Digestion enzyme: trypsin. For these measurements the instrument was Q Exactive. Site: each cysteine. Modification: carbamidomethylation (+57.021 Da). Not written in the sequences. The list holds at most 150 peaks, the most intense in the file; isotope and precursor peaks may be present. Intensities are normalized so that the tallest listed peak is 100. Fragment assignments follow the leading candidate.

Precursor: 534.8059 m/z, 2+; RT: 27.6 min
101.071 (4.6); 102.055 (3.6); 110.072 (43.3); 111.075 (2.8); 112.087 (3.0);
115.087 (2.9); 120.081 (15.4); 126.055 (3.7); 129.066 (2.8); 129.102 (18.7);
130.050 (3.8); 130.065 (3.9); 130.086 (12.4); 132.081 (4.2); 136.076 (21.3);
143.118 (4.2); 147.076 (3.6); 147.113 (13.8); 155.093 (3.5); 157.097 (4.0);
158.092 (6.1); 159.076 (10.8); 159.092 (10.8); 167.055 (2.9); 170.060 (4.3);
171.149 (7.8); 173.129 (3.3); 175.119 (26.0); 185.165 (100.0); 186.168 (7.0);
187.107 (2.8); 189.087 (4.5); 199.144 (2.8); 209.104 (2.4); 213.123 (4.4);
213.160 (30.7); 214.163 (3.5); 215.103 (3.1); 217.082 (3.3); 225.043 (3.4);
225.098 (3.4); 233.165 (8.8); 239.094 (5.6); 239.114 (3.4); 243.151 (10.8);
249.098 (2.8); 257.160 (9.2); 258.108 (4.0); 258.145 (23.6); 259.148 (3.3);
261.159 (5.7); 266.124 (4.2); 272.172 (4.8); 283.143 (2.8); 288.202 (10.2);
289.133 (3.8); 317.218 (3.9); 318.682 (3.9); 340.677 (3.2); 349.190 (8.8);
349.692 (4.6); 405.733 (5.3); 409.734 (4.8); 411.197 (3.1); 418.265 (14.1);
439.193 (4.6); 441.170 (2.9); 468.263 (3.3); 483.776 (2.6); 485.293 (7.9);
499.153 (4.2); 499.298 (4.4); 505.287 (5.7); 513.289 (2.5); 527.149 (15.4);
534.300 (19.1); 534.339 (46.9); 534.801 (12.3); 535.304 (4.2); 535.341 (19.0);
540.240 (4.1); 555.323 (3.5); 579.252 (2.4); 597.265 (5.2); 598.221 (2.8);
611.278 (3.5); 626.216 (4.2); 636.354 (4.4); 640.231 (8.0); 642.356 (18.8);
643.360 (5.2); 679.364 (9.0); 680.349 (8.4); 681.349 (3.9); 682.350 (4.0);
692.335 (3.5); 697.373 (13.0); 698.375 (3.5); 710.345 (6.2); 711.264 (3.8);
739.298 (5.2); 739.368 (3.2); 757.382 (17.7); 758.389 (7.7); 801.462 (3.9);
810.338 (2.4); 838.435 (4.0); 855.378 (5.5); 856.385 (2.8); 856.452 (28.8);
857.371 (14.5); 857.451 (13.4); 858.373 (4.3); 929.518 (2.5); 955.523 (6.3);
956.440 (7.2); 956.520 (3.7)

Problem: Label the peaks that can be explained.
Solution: 147.113: y1+; 317.218: y3+; 418.265: y4+; 555.323: y5+; 642.356: y6+; 757.382: y7+; 856.452: y8+; 955.523: y9+; 213.160: b2+; 129.102: y1-H2O+; 130.086: y1-NH3+; 739.368: y7-H2O+; 838.435: y8-H2O+; 185.165: a2+; 439.193: int VDSH; 441.170: int DSHT; 110.072: H immonium; 111.075: H immonium 13C; 186.168: a2+ 13C; 214.163: b2+ 13C; 643.360: y6+ 13C; 758.389: y7+ 13C; 857.451: y8+ 13C; 956.520: y9+ 13C

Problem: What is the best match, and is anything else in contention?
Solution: IVVDSHTGLK
Estimated probability: 0.99

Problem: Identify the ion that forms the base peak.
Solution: The ion at m/z 185.165 is a2+, corresponding to the first 2 residues (IV), charge 1+, minus CO.

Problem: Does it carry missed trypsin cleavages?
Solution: None present.

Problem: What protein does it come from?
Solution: Ribonuclease, Rne/Rng family (Synpcc7942_0878, Q31PW1), residues 274 to 283 (not unique: other genes encoding it, 1).